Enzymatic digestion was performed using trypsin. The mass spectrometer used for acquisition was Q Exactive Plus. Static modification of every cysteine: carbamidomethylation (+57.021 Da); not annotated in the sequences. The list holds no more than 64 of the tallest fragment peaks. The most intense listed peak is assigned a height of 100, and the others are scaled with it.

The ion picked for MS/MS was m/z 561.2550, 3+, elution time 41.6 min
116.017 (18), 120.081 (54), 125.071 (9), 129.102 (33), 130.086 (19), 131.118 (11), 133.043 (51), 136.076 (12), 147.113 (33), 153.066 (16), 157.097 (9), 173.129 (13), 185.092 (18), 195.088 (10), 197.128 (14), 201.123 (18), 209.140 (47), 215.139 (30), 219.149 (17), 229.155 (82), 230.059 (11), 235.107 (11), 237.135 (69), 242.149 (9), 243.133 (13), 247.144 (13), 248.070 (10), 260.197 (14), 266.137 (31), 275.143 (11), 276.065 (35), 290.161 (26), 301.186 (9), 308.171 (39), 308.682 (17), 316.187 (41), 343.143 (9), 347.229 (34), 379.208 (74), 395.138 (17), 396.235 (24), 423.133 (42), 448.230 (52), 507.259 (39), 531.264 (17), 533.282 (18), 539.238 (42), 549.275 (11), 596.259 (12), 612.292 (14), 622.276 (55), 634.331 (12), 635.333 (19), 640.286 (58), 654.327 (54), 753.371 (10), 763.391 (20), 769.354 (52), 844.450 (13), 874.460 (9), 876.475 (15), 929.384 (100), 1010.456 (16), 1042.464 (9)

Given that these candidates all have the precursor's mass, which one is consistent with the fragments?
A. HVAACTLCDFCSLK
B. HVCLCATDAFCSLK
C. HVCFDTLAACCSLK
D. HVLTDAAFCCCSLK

A fits best. Matched b and y ions stand at 14 for A, 6 for B, 5 for C and 5 for D.

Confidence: 0.99
Annotation:
120.08,imm. F
129.10,y1-H2O
130.09,y1-NH3
133.04,imm. C(cam)
147.11,y1
173.13,SL-CO internal
197.13,TL-H2O internal
201.12,SL internal
209.14,a2
215.14,TL internal
230.06,CS-H2O internal
237.14,b2
242.15,VAA internal
248.07,CS internal
260.20,y2
276.07,CD internal
290.16,b3-H2O
308.17,b3
347.23,y3
379.21,b4
395.14,FCS internal
423.13,CDF internal
507.26,y4
539.24,b5
612.29,a6
622.28,b6-H2O
640.29,b6
654.33,y5
753.37,b7
769.35,y6
929.38,y7
1042.46,y8